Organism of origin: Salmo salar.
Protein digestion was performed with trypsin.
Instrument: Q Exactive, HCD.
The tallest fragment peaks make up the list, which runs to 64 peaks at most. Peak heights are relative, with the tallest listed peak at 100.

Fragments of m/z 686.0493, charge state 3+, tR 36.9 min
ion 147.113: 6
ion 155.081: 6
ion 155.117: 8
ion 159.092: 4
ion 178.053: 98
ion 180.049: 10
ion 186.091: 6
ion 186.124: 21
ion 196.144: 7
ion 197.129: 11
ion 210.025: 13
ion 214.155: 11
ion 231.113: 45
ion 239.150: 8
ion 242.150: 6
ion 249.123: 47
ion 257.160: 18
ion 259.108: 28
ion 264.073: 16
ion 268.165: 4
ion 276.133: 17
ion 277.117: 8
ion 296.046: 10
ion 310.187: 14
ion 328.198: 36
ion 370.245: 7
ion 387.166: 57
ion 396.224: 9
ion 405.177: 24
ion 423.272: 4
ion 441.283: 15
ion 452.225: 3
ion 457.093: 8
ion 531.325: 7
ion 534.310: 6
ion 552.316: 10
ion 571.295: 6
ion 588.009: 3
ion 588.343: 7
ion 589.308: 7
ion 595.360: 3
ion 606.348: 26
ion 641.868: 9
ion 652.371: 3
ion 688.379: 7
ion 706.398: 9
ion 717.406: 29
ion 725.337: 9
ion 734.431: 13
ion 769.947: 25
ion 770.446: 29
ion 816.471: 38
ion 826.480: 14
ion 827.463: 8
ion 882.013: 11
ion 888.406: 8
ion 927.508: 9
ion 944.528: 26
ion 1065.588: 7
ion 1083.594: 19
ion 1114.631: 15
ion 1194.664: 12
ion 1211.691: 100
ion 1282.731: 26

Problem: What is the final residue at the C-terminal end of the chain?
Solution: K, that is, lysine.

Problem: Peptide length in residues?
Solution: Length: 18 residues.

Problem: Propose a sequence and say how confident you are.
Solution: EFQIAGKAPGLQVWRVEK
Probability: 0.99
Close rivals: -

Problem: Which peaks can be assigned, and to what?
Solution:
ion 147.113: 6 y1
ion 155.081: 6 int(PG)
ion 155.117: 8 unassigned
ion 159.092: 4 imm W
ion 178.053: 98 unassigned
ion 180.049: 10 unassigned
ion 186.091: 6 unassigned
ion 186.124: 21 int(GK)
ion 196.144: 7 unassigned
ion 197.129: 11 unassigned
ion 210.025: 13 unassigned
ion 214.155: 11 int(QI-CO)
ion 231.113: 45 unassigned
ion 239.150: 8 unassigned
ion 242.150: 6 int(QI)
ion 249.123: 47 a2
ion 257.160: 18 y4-H2O^2
ion 259.108: 28 b2-H2O
ion 264.073: 16 unassigned
ion 268.165: 4 int(PGL)
ion 276.133: 17 int(FQ)
ion 277.117: 8 b2
ion 296.046: 10 unassigned
ion 310.187: 14 unassigned
ion 328.198: 36 int(AGKA)
ion 370.245: 7 int(IAGK)
ion 387.166: 57 b3-H2O
ion 396.224: 9 int(PGLQ)
ion 405.177: 24 b3
ion 423.272: 4 unassigned
ion 441.283: 15 unassigned
ion 452.225: 3 unassigned
ion 457.093: 8 unassigned
ion 531.325: 7 y4
ion 534.310: 6 unassigned
ion 552.316: 10 unassigned
ion 571.295: 6 b5-H2O
ion 588.009: 3 unassigned
ion 588.343: 7 unassigned
ion 589.308: 7 b5
ion 595.360: 3 unassigned
ion 606.348: 26 y10^2
ion 641.868: 9 y11^2
ion 652.371: 3 unassigned
ion 688.379: 7 unassigned
ion 706.398: 9 unassigned
ion 717.406: 29 y5
ion 725.337: 9 unassigned
ion 734.431: 13 y13^2
ion 769.947: 25 y14^2
ion 770.446: 29 y14^2+i
ion 816.471: 38 y6
ion 826.480: 14 y15^2
ion 827.463: 8 unassigned
ion 882.013: 11 y16-NH3^2
ion 888.406: 8 unassigned
ion 927.508: 9 y7-NH3
ion 944.528: 26 y7
ion 1065.588: 7 unassigned
ion 1083.594: 19 unassigned
ion 1114.631: 15 y9
ion 1194.664: 12 y10-NH3
ion 1211.691: 100 y10
ion 1282.731: 26 y11